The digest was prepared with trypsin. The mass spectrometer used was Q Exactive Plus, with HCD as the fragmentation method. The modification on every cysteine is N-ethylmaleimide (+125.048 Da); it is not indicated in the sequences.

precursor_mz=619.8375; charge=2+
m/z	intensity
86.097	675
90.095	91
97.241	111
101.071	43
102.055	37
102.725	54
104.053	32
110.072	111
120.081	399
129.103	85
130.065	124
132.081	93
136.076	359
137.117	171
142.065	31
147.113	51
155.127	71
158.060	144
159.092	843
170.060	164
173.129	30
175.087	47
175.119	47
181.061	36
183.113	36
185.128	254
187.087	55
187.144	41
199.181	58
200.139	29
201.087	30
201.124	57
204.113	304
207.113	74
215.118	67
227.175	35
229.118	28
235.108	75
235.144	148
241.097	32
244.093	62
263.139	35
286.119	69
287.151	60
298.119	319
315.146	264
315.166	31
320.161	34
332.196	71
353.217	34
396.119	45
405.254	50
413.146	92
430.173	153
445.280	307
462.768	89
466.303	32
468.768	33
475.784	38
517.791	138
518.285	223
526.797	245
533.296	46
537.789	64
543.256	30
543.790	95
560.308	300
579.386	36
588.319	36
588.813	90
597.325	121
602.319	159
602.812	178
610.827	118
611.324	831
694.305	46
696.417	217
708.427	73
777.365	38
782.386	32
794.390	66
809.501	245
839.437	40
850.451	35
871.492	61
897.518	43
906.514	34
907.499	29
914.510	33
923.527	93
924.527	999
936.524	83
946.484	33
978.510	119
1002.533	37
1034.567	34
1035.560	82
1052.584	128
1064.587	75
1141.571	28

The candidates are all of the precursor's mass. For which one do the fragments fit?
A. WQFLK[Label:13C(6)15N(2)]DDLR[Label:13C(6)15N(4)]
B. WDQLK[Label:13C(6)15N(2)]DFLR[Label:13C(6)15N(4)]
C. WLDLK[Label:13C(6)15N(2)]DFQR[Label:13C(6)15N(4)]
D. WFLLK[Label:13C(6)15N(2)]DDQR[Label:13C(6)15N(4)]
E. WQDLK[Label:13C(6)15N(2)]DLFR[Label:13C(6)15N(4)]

Selected: E, WQDLK[Label:13C(6)15N(2)]DLFR[Label:13C(6)15N(4)].

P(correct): 0.99
Peak annotations:
m/z 86.097: immonium L/I
m/z 101.071: immonium Q
m/z 120.081: immonium F
m/z 159.092: immonium W
m/z 185.128: y1+
m/z 201.124: internal DL-CO
m/z 229.118: internal DL
m/z 244.093: internal QD
m/z 287.151: a2+
m/z 298.119: b2-NH3+
m/z 315.146: b2+
m/z 315.166: y2-NH3+
m/z 332.196: y2+
m/z 405.254: y6++
m/z 413.146: b3-NH3+
m/z 430.173: b3+
m/z 445.280: y3+
m/z 462.768: y7++
m/z 517.791: y8-H2O++
m/z 518.285: y8-NH3++
m/z 526.797: y8++
m/z 543.256: b4+
m/z 560.308: y4+
m/z 610.827: parent-H2O++
m/z 611.324: parent-NH3++
m/z 696.417: y5+
m/z 777.365: b6-NH3+
m/z 794.390: b6+
m/z 809.501: y6+
m/z 906.514: y7-H2O+
m/z 907.499: y7-NH3+
m/z 924.527: y7+
m/z 1034.567: y8-H2O+
m/z 1035.560: y8-NH3+
m/z 1052.584: y8+